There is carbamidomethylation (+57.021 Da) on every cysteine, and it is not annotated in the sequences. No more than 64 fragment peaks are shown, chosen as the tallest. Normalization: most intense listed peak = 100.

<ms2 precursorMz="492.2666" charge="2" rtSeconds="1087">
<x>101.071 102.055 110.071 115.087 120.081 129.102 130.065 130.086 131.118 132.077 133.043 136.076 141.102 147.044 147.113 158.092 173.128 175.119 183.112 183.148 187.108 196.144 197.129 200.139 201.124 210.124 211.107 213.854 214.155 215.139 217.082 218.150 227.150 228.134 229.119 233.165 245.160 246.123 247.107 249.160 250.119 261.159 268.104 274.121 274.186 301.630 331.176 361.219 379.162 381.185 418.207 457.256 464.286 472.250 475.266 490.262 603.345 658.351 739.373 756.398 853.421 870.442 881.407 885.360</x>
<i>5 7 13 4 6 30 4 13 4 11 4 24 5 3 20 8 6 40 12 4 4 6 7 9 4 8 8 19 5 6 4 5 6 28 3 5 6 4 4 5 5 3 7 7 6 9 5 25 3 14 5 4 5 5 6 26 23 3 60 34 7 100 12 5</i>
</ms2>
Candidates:
1. INH[Oxidation]IESVR - probable, 90%
Elemental formula: C41H70N14O14
Share of listed intensity explained: 58%
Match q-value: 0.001
Observed mass: 982.519 Da
Order not fixed by the main ion series: none
Annotated peaks: 870.442 = y7, 739.373 = y6-NH3, 175.119 = y1, 756.398 = y6, 228.134 = b2, 490.262 = y4, 361.219 = y3, 603.345 = y5, 381.185 = b3, 110.071 = Imm-H, 200.139 = a2, 158.092 = y1-NH3, 210.124 = b2-H2O, 211.107 = b2-NH3, 853.421 = y7-NH3, 102.055 = Imm-E, 268.104 = internal NH[Oxidation], 274.186 = y2, 472.250 = y4-H2O, 187.108 = internal SV, 217.082 = internal ES

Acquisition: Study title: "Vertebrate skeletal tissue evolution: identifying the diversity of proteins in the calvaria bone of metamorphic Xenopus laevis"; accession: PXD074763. The sample analysed here came from Xenopus laevis. Proteolysis: trypsin. Instrument used: Q Exactive HF-X. Fragmentation used: HCD.